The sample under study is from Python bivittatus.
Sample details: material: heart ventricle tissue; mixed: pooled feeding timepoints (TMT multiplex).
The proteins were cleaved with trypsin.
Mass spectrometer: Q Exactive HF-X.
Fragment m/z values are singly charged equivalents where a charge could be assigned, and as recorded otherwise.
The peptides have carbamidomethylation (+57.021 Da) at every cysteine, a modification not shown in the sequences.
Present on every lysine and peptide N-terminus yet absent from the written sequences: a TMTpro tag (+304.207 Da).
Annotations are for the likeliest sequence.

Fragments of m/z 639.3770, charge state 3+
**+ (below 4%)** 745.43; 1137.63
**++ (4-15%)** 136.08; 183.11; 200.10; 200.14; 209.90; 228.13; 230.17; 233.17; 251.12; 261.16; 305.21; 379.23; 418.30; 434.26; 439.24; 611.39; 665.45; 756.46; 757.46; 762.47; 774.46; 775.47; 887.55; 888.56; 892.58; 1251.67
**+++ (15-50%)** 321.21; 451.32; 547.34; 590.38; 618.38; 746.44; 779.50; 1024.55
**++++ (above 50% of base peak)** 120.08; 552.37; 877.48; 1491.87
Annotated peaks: 451.32 [y1], 552.37 [y2], 665.45 [y3], 779.50 [y4], 892.58 [y5], 434.26 [b1], 547.34 [b2], 618.38 [b3], 746.44 [b4], 877.48 [b5], 1024.55 [b6], 1137.63 [b7], 1251.67 [b8], 762.47 [y4-17], 590.38 [a3], 200.10 [internal AQ], 200.14 [internal LN-28], 228.13 [internal LN], 233.17 [internal FL-28], 261.16 [internal FL], 120.08 [imm F], 305.21 [whole tag]
Candidate sequences: {"EIAQMFLNITK": "99%"}
PTMs: only the fixed ones; Chemical formula: C75[13C]14H148N16[15N]4O23S; Mass error: -0.3 ppm; Share of listed intensity explained: 68%; Bonds covered: 10 of 10; Protein match: DNA topoisomerase (TOP3B, A0A9F2KVH8); Position in protein: 268-278; Taxon: Python bivittatus; Order not shown by the fragments: none